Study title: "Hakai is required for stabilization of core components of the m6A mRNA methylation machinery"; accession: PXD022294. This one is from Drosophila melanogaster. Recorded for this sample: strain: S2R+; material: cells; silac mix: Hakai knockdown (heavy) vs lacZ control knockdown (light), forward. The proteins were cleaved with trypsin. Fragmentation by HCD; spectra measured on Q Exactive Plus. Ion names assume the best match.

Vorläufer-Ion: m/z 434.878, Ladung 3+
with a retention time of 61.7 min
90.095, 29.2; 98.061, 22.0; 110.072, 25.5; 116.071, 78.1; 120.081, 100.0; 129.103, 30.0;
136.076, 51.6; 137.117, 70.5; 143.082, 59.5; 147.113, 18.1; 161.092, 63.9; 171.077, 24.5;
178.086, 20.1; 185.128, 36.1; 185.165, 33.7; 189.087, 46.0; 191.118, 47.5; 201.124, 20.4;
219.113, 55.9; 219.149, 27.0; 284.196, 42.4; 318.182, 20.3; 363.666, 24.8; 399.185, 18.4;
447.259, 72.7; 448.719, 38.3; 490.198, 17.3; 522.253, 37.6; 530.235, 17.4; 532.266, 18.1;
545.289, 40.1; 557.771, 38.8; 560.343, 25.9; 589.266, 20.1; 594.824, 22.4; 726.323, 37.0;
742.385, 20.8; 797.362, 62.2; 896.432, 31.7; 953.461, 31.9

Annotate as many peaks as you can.
147.113 [y1]; 490.198 [y3]; 589.266 [y4]; 726.323 [y5]; 363.666 [y5(2+)]; 797.362 [y6]; 399.185 [y6(2+)]; 896.432 [y7]; 448.719 [y7(2+)]; 522.253 [y8(2+)]; 557.771 [y9(2+)]; 189.087 [b2]; 129.103 [y1-H2O]; 171.077 [b2-H2O]; 161.092 [a2]; 191.118 [internal-AF-CO]; 219.113 [internal-AF]; 318.182 [internal-AFV]; 110.072 [immonium H]; 120.081 [immonium F]

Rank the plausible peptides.
1. STAFVAHVC[Nethylmaleimide]DK [99%]

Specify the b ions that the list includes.
b2.

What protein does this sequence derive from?
Apoptosis inhibitor 5 homolog (cass, Q9V431), residues 260 to 270.